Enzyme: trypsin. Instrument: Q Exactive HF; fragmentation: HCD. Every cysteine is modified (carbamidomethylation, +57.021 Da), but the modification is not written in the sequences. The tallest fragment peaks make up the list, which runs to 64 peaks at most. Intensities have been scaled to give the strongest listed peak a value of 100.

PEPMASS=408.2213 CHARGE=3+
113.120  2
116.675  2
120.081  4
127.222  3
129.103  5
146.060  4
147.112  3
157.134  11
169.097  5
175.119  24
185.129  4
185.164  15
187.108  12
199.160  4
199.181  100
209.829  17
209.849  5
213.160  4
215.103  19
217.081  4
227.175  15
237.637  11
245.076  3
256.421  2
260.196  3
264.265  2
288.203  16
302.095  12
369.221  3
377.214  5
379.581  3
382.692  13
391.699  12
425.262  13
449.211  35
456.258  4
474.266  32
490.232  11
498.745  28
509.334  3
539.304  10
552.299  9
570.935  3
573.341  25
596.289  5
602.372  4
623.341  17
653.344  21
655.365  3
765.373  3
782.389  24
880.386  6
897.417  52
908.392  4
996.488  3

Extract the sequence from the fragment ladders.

Precursor m/z 408.2213 at 3+ works out to 1221.642 Da neutral mass.

y ions in order from the C-terminus, measured from water plus a proton (19.018):
y1 175.119: +156.101 = R
y2 288.203: +113.084 = L/I
y3 425.262: +137.059 = H
y4 539.304: +114.042 = N
y5 653.344: +114.040 = N
y6 782.389: +129.045 = E
y7 897.417: +115.028 = D
y8 996.488: +99.071 = V
Step from the last y ion to MH+: 226.16 = a gap consistent with L/I + L/I

The steps fix <226.16>VDENNHLR, where a mass stands for residues that they leave open. Leu and Ile weigh the same, so both are written L.

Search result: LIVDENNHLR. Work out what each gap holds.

226.16 Da is LI, whose residues add up to 226.168.
Peptide mass: 1221.647 Da (calculated).

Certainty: 99%
Assigned peaks: y(1) (175.12), int IV-28 (185.16), int VD-28 (187.11), a(2) (199.18), int IV (213.16), int VD (215.10), int DE-28 (217.08), b(2) (227.18), int DE (245.08), y(2) (288.20), y(6)-18(2+) (382.69), y(6)(2+) (391.70), y(3) (425.26), y(7)(2+) (449.21), y(8)-17(2+) (490.23), y(8)(2+) (498.75), y(4) (539.30), b(5)-18 (552.30), y(5) (653.34), y(6) (782.39), y(7)-17 (880.39), y(7) (897.42), y(8) (996.49)